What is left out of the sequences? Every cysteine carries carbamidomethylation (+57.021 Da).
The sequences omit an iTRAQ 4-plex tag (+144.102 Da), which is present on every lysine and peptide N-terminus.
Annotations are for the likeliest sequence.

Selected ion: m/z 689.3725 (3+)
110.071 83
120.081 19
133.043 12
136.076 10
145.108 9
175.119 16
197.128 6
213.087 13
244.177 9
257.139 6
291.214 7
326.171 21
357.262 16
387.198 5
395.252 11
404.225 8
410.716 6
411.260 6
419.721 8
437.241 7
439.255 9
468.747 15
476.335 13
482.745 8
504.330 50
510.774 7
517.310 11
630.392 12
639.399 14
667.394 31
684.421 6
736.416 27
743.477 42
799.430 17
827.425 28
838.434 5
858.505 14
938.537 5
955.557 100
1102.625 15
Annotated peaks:
175.12 y1
404.23 y3
517.31 y4
630.39 y5
743.48 y6
858.51 y7
955.56 y8
1102.63 y9
244.18 b1
357.26 b2
504.33 b3
667.39 b4
827.43 b5
482.75 b6^2+
387.20 y3-17
938.54 y8-17
476.34 a3
639.40 a4
799.43 a5
213.09 internal PD
326.17 internal PDL
439.26 internal PDLL
110.07 H immonium
120.08 F immonium
133.04 C(cam) immonium
136.08 Y immonium
145.11 whole tag
Assignment: VLFYCHFPDLLLTQR 99%
PTMs: only the fixed ones; Molecular formula: C95[13C]3H148N23[15N]O23S; Monoisotopic mass: 2065.0941 Da; Precursor mass error: +0.8 ppm; Explained intensity: 84%; Cleavages seen: 13 of 14; Precursor neutral mass: 2065.096 Da; Order not fixed by the main ion series: T13-Q14

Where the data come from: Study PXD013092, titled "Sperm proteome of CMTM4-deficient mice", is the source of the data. The sample comes from Mus musculus. Sample conditions: material: sperm; itraq mix: Cmtm4 knockout and wild type. Protease for the digest: trypsin. These spectra were measured on Q Exactive.